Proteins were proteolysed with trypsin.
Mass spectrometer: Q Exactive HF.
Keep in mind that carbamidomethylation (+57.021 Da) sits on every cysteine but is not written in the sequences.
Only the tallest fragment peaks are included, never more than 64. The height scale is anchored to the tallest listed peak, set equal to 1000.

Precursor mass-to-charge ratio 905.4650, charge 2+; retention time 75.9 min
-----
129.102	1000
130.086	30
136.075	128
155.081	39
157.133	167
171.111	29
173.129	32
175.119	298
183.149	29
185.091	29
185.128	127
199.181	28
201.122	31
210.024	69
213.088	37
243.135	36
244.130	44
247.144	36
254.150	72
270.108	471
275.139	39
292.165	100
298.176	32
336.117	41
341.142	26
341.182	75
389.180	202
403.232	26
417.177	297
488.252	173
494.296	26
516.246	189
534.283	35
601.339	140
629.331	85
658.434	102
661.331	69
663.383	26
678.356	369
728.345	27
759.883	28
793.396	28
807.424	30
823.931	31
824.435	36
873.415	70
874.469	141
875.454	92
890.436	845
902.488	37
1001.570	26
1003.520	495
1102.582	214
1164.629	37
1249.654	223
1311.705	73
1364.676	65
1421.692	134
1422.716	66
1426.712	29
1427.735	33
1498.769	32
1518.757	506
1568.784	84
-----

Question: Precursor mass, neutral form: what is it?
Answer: 1808.915 Da; that is (m/z − 1.00728) times 2.

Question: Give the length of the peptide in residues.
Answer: It has 15 residues.

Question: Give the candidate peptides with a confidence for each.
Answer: YKPGDFVLPDQFIDR (prob. 0.99)

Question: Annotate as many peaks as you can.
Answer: 890.436: y7; 1518.757: y13; 1003.520: y8; 270.108: int PGD; 678.356: y5; 175.119: y1; 417.177: int PGDF; 1249.654: y10; 1102.582: y9; 516.246: int PGDFV; 1421.692: y12; 136.075: Imm-Y; 292.165: b2; 629.331: int PGDFVL; 873.415: y7-NH3; 661.331: y5-NH3; 1364.676: y11; 275.139: b2-NH3; 155.081: int PG; 213.088: int PD; 247.144: int FV; 824.435: y14++ isotope; 823.931: y14++; 185.091: int PD-CO; 759.883: y13++; 403.232: y3

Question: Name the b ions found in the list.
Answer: b2.